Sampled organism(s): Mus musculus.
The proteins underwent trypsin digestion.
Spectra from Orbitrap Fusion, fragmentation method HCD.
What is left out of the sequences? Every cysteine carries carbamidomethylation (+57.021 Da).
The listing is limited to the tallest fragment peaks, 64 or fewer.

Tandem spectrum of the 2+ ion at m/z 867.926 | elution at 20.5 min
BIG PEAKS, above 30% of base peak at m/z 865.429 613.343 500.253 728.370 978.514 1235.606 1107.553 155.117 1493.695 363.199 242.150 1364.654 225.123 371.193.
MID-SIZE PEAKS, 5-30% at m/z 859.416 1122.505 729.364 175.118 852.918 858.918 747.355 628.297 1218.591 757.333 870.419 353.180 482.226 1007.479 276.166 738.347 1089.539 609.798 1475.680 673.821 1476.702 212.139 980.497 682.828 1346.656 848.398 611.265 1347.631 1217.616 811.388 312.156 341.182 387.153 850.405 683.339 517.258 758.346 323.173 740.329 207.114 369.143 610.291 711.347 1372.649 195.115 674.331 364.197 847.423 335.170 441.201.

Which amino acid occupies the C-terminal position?
Arginine (R).

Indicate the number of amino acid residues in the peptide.
Number of residues: 14.

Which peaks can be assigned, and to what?
mz,ion
175.118,y1
225.123,b2-NH3
242.150,b2
276.166,y2
353.180,b3-H2O
363.199,y3
369.143,int. EEQ-H2O
371.193,b3
387.153,int. EEQ
482.226,b4-H2O
500.253,y4
609.798,y10-NH3²⁺
610.291,b5-H2O
611.265,b5-NH3
613.343,y5
628.297,b5
673.821,y11-H2O²⁺
682.828,y11²⁺
711.347,y6-NH3
728.370,y6
738.347,y12-H2O²⁺
747.355,y12²⁺
757.333,b6
811.388,y13²⁺
847.423,y7-H2O
848.398,y7-NH3
858.918,precursor-H2O²⁺
859.416,precursor-NH3²⁺
865.429,y7
870.419,b7
978.514,y8
1007.479,b8
1089.539,y9-H2O
1107.553,y9
1122.505,b9
1217.616,y10-H2O
1218.591,y10-NH3
1235.606,b10
1346.656,y11-H2O
1347.631,y11-NH3
1364.654,y11
1372.649,b11
1475.680,y12-H2O
1493.695,y12

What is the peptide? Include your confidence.
(+26)-SKEEQELHDIHSTR, probability 0.90